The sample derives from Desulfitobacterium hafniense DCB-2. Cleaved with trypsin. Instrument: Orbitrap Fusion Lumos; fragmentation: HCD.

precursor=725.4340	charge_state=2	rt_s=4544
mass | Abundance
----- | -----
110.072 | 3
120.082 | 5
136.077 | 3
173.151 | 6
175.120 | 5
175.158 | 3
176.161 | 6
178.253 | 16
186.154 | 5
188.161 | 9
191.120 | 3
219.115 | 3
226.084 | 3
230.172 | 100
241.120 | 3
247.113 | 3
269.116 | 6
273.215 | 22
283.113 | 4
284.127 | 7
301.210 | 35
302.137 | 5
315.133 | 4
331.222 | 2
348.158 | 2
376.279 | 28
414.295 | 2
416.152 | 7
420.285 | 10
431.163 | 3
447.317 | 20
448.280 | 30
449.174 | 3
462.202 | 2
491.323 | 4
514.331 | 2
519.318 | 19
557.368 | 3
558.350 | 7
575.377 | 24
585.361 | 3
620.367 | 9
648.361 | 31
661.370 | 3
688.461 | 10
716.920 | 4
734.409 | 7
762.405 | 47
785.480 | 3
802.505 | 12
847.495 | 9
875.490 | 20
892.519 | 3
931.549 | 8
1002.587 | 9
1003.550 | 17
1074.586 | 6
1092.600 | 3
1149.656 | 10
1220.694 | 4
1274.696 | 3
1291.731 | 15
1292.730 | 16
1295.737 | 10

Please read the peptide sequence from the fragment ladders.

The neutral mass is 1448.853 Da for the 2+ precursor at m/z 725.4340.

y ladder, read from the C-terminal end, beginning with water plus a proton (19.018):
y1 376.279: +357.261 = K(+229.16)
y2 447.317: +71.038 = A
y3 575.377: +128.060 = Q
y4 688.461: +113.084 = L/I
y5 802.505: +114.044 = N
y6 931.549: +129.044 = E
y7 1002.587: +71.038 = A
y8 1149.656: +147.069 = F
Difference between MH+ and the last y ion: 300.20 = A with the terminal +229.16

b fragments, read from the N-terminus, starting with one proton (1.007):
b1 301.210: +300.203 = A with the terminal +229.16
b2 448.280: +147.070 = F
b3 519.318: +71.038 = A
b4 648.361: +129.043 = E
b5 762.405: +114.044 = N
b6 875.490: +113.085 = L/I
b7 1003.550: +128.060 = Q
b8 1074.586: +71.036 = A
Gap between the last b ion and the whole peptide (MH+, less water): 357.26 = K(+229.16)

For the matched peptide, [+229.1629]-AFAENIQAK[+229.1629], the calculated mass is 1448.839 Da. The steps do not tell L from I, so the letters chosen there are not shown by the ladders.

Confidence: almost certain
Fragment assignments:
120.082  immonium F
191.120  int FA-CO
219.115  int FA
230.172  cleaved tag
273.215  a1
301.210  b1
315.133  int AEN
348.158  int FAE
376.279  y1
420.285  a2
447.317  y2
448.280  b2
462.202  int FAEN
491.323  a3
519.318  b3
557.368  y3-H2O
558.350  y3-NH3
575.377  y3
620.367  a4
648.361  b4
688.461  y4
716.920  parent-NH3^2+
734.409  a5
762.405  b5
785.480  y5-NH3
802.505  y5
847.495  a6
875.490  b6
931.549  y6
1002.587  y7
1003.550  b7
1074.586  b8
1149.656  y8